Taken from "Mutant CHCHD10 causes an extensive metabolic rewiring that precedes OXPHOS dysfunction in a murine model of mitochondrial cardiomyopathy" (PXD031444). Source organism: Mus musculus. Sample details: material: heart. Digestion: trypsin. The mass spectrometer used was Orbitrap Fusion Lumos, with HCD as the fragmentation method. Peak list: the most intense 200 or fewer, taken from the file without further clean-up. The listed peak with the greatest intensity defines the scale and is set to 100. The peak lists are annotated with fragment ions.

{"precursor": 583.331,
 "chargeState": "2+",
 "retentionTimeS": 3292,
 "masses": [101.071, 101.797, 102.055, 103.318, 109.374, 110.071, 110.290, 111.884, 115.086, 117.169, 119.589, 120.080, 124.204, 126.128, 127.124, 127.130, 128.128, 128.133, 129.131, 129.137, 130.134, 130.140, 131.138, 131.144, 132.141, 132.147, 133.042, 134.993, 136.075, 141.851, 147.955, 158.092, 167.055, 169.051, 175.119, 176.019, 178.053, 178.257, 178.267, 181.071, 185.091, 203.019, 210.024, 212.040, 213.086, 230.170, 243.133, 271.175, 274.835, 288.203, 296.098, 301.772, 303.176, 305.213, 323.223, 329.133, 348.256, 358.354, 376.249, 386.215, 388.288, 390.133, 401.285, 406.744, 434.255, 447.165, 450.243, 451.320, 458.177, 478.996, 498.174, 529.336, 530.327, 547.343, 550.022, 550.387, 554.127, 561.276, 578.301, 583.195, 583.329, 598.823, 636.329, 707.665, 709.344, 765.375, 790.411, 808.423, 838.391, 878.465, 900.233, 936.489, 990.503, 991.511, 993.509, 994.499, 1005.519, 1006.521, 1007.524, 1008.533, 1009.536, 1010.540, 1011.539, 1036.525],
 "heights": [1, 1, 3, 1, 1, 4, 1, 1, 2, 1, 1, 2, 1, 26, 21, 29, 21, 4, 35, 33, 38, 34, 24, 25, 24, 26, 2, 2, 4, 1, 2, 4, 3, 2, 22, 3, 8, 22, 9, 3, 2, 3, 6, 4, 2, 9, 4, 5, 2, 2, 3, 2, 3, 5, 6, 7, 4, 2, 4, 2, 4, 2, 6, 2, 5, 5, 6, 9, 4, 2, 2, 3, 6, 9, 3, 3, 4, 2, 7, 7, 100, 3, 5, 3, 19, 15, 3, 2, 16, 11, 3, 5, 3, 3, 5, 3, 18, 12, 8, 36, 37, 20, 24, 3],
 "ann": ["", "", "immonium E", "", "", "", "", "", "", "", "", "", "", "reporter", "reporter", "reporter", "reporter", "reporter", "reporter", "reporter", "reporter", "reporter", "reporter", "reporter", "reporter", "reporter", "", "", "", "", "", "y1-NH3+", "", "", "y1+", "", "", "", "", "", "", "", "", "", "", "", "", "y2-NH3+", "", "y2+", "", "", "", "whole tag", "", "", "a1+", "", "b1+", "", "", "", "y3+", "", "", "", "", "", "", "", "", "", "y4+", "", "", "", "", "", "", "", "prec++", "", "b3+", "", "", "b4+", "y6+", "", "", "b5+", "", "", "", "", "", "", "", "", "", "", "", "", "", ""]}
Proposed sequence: (tmtpro)-AMEELLR
Confidence in the match: 50%
Other possibilities: (tmtpro)-AMEEILR (confidence 50%)
Measured neutral mass: 1164.647 Da